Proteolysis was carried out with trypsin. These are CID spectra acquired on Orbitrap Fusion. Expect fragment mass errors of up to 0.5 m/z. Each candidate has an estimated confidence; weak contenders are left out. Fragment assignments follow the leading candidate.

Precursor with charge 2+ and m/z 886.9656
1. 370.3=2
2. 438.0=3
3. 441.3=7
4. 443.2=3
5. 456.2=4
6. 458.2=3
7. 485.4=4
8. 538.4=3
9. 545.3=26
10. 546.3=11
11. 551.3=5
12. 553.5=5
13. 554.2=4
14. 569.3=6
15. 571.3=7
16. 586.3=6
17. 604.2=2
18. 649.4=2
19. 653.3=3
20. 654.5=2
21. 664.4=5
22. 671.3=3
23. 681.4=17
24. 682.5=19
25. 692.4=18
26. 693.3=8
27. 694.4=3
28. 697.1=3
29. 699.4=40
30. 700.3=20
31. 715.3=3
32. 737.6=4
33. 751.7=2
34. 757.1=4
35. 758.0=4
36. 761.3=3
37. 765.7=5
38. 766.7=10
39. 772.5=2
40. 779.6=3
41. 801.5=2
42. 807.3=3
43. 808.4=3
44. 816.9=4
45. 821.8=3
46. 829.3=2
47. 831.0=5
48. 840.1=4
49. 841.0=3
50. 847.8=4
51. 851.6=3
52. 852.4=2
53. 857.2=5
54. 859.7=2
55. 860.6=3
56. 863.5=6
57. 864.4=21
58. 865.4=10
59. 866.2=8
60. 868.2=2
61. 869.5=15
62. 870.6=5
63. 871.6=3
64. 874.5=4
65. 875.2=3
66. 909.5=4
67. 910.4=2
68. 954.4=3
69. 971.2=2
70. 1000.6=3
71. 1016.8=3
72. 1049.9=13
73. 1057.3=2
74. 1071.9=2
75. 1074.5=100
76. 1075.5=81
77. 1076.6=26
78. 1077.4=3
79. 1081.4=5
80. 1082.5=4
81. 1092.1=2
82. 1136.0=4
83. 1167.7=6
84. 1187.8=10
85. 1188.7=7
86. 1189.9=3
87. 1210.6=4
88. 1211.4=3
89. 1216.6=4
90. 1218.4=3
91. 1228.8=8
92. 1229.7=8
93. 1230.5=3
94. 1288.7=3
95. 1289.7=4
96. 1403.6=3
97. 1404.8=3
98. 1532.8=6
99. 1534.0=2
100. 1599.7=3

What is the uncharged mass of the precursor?
1771.917 Da, the result of (m/z minus 1.00728) times 2.

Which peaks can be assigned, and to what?
* 545.3 = y4
* 692.4 = y5
* 807.3 = y6
* 864.4 = y7
* 1074.5 = y9
* 1187.8 = y10
* 1288.7 = y11
* 766.7 = y13(2+)
* 370.3 = b3
* 485.4 = b4
* 586.3 = b5
* 699.4 = b6
* 909.5 = b8
* 1228.8 = b11
* 569.3 = b5-17
* 681.4 = b6-18
* 682.5 = b6-17
* 1210.6 = b11-18
* 546.3 = y4 M+1
* 693.3 = y5 M+1
* 700.3 = b6 M+1
* 865.4 = y7 M+1
* 910.4 = b8 M+1
* 1075.5 = y9 M+1
* 1188.7 = y10 M+1
* 1211.4 = b11-18 M+1

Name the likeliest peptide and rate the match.
LQQDTLPIGDFPLC[Carbamidomethyl]R (0.99)

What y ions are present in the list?
y4, y5, y6, y7, y9, y10, y11 and y13.

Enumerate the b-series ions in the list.
b3, b4, b5, b6, b8 and b11.